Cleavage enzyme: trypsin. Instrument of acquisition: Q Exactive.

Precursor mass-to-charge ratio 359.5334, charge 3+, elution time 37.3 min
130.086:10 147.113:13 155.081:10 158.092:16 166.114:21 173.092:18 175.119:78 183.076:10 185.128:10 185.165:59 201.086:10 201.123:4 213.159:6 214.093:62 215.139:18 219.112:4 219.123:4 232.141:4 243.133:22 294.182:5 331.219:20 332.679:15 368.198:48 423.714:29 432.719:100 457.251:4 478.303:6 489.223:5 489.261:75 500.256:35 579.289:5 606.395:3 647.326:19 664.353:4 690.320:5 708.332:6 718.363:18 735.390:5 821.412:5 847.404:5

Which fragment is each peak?
| m/z | ion |
|---|---|
| 175.119 | y1 +R |
| 331.219 | y2 +R |
| 166.114 | y2^2+ |
| 664.353 | y5 +FGE |
| 332.679 | y5^2+ |
| 735.390 | y6 +A |
| 368.198 | y6^2+ |
| 432.719 | y7^2+ +E |
| 489.261 | y8^2+ +L |
| 213.159 | b2 +VL |
| 158.092 | y1-17 |
| 500.256 | y4-17 |
| 647.326 | y5-17 |
| 718.363 | y6-17 |
| 847.404 | y7-17 |
| 423.714 | y7-18^2+ |
| 185.165 | a2 |
| 173.092 | int EA-28 |
| 183.076 | int EA-18 |
| 201.086 | int EA |
| 215.139 | int LE-28 |
| 219.112 | int AF |
| 243.133 | int LE |

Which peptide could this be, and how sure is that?
VLEAFGERR
ID confidence: 0.99
Other contenders: n/a

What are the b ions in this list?
b2.

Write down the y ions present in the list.
y1, y2, y5, y6, y7 and y8.